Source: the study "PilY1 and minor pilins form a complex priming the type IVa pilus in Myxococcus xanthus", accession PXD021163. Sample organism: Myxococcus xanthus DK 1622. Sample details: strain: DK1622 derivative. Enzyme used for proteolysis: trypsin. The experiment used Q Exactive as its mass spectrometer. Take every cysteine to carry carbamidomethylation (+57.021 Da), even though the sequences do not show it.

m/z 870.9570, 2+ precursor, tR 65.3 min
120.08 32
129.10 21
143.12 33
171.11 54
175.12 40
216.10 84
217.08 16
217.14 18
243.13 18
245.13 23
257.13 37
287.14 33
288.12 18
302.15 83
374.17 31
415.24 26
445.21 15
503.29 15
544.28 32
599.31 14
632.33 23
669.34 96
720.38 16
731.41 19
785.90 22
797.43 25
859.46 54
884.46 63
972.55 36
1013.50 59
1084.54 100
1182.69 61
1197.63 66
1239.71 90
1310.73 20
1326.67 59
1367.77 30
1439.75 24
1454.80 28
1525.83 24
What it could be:
#1 AVMLELAESKPSFYR	99%
Mass error: +4.5 ppm
Matched intensity: 62%
Backbone bonds with an ion: 10 of 14
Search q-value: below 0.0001
Protein: FHA domain/tetratricopeptide repeat protein (MXAN_3108, Q1D7R2)
Residues: 634-648
Residues the ladder does not order: A1-V2, P11-Y14
Assigned peaks: 120.08 immonium F, 143.12 a2, 171.11 b2, 175.12 y1, 217.08 internal ES, 217.14 internal ML-CO, 243.13 internal LE, 245.13 internal ML, 288.12 internal AES, 302.15 b3, 374.17 internal MLE, 415.24 b4, 544.28 b5, 599.31 y10++, 669.34 y5, 720.38 y12++, 785.90 y13++, 797.43 y6, 884.46 y7, 1013.50 y8, 1084.54 y9, 1197.63 y10, 1326.67 y11, 1439.75 y12